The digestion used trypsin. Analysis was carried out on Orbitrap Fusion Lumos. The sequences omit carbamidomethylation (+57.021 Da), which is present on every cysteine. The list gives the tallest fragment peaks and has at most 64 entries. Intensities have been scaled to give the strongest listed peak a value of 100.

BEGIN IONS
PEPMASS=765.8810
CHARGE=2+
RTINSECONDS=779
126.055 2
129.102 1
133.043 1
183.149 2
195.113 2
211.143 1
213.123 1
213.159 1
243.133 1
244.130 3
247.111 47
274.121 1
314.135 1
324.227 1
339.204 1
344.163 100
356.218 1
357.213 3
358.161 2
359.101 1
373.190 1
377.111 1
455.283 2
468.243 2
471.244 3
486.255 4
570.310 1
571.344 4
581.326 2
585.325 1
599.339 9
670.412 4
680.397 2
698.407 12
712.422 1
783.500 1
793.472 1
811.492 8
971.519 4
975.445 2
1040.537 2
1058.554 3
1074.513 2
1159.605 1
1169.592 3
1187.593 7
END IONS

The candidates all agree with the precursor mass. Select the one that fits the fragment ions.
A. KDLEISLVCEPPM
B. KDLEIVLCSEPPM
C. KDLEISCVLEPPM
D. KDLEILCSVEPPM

It is B, KDLEIVLCSEPPM.

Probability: 0.99
Peak assignments: 344.163 y3 | 247.111 y2 | 698.407 b6 | 599.339 b5 | 811.492 b7 | 1187.593 b10 | 486.255 b4 | 571.344 a5 | 670.412 a6 | 971.519 b8 | 1169.592 b10-H2O | 357.213 b3 | 1058.554 b9 | 244.130 b2 | 471.244 int DLEI | 468.243 b4-H2O | 195.113 int PP | 358.161 int DLE | 581.326 b5-H2O | 455.283 int LEIV | 680.397 b6-H2O | 1040.537 b9-H2O | 243.133 int LE | 373.190 int VLC | 356.218 int LEI | 1159.605 a10 | 377.111 int CSE | 314.135 int SEP | 783.500 a7 | 274.121 int LC | 213.159 int IV | 133.043 Imm-C(cam) | 339.204 b3-H2O | 359.101 int CSE-H2O